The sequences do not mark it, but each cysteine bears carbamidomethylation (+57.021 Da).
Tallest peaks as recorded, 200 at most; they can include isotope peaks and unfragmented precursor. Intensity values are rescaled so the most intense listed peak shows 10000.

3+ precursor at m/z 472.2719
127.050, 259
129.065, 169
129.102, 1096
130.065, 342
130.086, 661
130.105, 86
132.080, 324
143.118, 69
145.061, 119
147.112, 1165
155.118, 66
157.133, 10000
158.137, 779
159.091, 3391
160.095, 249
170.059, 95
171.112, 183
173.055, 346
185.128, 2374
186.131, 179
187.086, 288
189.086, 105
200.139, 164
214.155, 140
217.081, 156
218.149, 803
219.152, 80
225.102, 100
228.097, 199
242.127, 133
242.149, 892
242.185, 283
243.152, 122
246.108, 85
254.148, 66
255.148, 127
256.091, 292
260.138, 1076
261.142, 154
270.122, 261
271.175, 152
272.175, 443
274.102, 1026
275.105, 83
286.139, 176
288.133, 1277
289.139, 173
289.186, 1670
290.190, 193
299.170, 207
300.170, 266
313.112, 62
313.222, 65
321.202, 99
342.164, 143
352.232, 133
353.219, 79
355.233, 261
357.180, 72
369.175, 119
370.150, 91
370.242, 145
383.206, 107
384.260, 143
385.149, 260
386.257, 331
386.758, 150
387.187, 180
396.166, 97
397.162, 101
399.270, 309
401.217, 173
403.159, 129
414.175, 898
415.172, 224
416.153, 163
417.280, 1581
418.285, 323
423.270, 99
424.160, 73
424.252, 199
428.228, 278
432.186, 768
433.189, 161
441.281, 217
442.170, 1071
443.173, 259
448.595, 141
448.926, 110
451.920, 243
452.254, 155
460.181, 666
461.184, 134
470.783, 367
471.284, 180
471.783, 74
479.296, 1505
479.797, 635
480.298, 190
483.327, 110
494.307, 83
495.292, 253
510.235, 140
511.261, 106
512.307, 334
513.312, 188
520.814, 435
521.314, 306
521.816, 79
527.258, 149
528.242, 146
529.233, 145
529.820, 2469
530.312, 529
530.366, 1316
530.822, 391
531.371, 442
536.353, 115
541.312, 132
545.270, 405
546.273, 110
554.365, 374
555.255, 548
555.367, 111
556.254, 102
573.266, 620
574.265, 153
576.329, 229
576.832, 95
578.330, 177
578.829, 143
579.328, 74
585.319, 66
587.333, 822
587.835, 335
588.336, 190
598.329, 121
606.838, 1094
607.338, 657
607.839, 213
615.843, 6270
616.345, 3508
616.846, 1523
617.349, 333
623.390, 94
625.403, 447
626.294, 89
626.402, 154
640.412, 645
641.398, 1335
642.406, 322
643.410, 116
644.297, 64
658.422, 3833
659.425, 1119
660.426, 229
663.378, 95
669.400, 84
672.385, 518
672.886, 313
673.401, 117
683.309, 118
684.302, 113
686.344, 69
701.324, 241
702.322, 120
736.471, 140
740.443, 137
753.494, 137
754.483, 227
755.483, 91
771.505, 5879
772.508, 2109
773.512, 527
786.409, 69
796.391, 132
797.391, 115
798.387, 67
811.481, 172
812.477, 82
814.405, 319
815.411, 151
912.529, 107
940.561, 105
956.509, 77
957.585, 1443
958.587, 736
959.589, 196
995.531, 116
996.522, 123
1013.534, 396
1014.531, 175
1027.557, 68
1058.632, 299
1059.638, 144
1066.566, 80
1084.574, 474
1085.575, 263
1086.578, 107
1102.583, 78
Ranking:
* ALGDTWLQIKAAK - 0.99
Modified residues: none; Calculated monoisotopic mass: 1413.7980 Da; Precursor mass error: -2.9 ppm; From protein: Transcription cofactor vestigial-like protein 4 (VGLL4, Q14135); Position in protein: 244-256; Protein's organism: Homo sapiens; Order not shown by the fragments: none
Peak assignments: 147.112 [y1+ +K]; 218.149 [y2+ +A]; 289.186 [y3+ +A]; 417.280 [y4+ +K]; 530.366 [y5+ +I]; 658.422 [y6+ +Q]; 771.505 [y7+ +L]; 386.257 [y7++]; 957.585 [y8+ +W]; 479.296 [y8++]; 1058.632 [y9+ +T]; 529.820 [y9++]; 587.333 [y10++ +D]; 615.843 [y11++ +G]; 672.385 [y12++ +L]; 448.595 [y12+++]; 185.128 [b2+ +AL]; 242.149 [b3+ +G]; 644.297 [b6+ +DTW]; 129.102 [y1-H2O+]; 130.086 [y1-NH3+]; 200.139 [y2-H2O+]; 271.175 [y3-H2O+]; 399.270 [y4-H2O+]; 641.398 [y6-NH3+]; 321.202 [y6-NH3++]; 754.483 [y7-NH3+]; 940.561 [y8-NH3+]; 520.814 [y9-H2O++]; 578.330 [y10-H2O++]; 606.838 [y11-H2O++]; 663.378 [y12-H2O++]; 626.294 [b6-H2O+]; 157.133 [a2+]; 214.155 [a3+]; 143.118 [int LG-CO]; 145.061 [int GD-CO]; 171.112 [int LG]; 173.055 [int GD]; 189.086 [int DT-CO]; 217.081 [int DT]; 242.185 [int IK]; 256.091 [int GDT-H2O]; 260.138 [int TW-CO]; 270.122 [int TW-H2O]; 272.175 [int WL-CO]; 274.102 [int GDT]; 286.139 [int LGD]; 288.133 [int TW]; 300.170 [int WL]; 313.222 [int IKA]; 355.233 [int LQI]; 370.242 [int QIK]; 383.206 [int TWL-H2O]; 384.260 [int IKAA]; 385.149 [int DTW-H2O]; 387.187 [int LGDT]; 401.217 [int TWL]; 403.159 [int DTW]; 428.228 [int WLQ]; 441.281 [int QIKA]; 460.181 [int GDTW]; 483.327 [int LQIK]; 541.312 [int WLQI]; 159.091 [immonium W]; 130.105 [y1-H2O+ 13C]; 158.137 [a2+ 13C]; 160.095 [immonium W 13C]; 186.131 [b2+ 13C]; 219.152 [y2+ 13C]; 243.152 [b3+ 13C]; 261.142 [int TW-CO 13C]; 275.105 [int GDT 13C]; 289.139 [int TW 13C]; 290.190 [y3+ 13C]; 386.758 [y7++ 13C]; 418.285 [y4+ 13C]; 448.926 [y12+++ 13C]; 461.184 [int GDTW 13C]; 479.797 [y8++ 13C]; 480.298 [y8++ 13C2]; 521.314 [y9-H2O++ 13C]; 521.816 [y9-H2O++ 13C2]; 531.371 [y5+ 13C]; 578.829 [y10-H2O++ 13C]; 579.328 [y10-H2O++ 13C2]; 587.835 [y10++ 13C]; 588.336 [y10++ 13C2]; 607.338 [y11-H2O++ 13C]; 607.839 [y11-H2O++ 13C2]; 616.345 [y11++ 13C]; 616.846 [y11++ 13C2]; 617.349 [y11++ 13C3]; 642.406 [y6-NH3+ 13C]; 643.410 [y6-NH3+ 13C2]; 659.425 [y6+ 13C]; 660.426 [y6+ 13C2]; 672.886 [y12++ 13C]; 755.483 [y7-NH3+ 13C]; 772.508 [y7+ 13C]; 773.512 [y7+ 13C2]; 958.587 [y8+ 13C]; 959.589 [y8+ 13C2]; 1059.638 [y9+ 13C]

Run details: Derived from Homo sapiens. Enzyme used for proteolysis: trypsin. Fragmentation was done with HCD.